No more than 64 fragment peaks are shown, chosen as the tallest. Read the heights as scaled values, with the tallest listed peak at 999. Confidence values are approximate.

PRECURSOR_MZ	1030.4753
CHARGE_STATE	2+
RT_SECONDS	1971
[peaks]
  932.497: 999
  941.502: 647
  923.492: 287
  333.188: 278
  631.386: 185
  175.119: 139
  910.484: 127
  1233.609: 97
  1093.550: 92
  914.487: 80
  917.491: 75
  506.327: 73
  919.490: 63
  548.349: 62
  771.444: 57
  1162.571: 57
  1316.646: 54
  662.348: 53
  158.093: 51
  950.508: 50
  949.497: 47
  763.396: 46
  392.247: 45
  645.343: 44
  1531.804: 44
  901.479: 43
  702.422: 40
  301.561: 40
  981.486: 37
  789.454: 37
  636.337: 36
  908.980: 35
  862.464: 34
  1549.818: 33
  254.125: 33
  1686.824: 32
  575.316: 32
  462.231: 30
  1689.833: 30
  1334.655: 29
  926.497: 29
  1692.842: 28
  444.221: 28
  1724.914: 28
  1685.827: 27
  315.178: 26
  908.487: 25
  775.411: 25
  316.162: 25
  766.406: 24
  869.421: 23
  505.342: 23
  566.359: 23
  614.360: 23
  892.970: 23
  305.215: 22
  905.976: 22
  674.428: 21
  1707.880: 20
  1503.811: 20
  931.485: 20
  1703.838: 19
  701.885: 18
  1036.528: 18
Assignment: (tmtpro)-SRT(ph)AS(ph)GSSVTSLEGTR - fairly confident, 85%; else (tmtpro)-S(ph)RTAS(ph)GSSVTSLEGTR - doubtful, 10%
Formula: C70[13C]7H137N23[15N]2O36P2 | Error: +2.5 ppm | Bonds covered: 12 of 15 | From protein: Protein NDRG1 (Ndrg1, Q62433) | Position in protein: 326-341 | Taxon: Mus musculus | Measured neutral mass: 2058.936 Da
Fragment ions, taking the likeliest candidate: [(333.188, "y3"), (631.386, "b3-H3PO4"), (175.119, "y1"), (1233.609, "y13-H3PO4"), (1093.550, "y11"), (548.349, "b2"), (1162.571, "y12-H3PO4"), (662.348, "y6"), (158.093, "y1-NH3"), (950.508, "y9 isotope"), (949.497, "y9"), (763.396, "y7"), (392.247, "b1"), (702.422, "b4-H3PO4"), (981.486, "precursor-H3PO4²⁺"), (862.464, "y8"), (575.316, "y5"), (462.231, "y4"), (444.221, "y4-H2O"), (315.178, "y3-H2O"), (316.162, "y3-NH3"), (869.421, "b5-H3PO4"), (305.215, "cleaved tag"), (931.485, "y9-H2O"), (1036.528, "y10")]

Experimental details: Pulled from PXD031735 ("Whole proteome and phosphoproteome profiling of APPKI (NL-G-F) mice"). Derived from Mus musculus. Recorded for this sample: material: brain. Protein cleavage by trypsin. Spectra were recorded on Q Exactive HF using HCD fragmentation.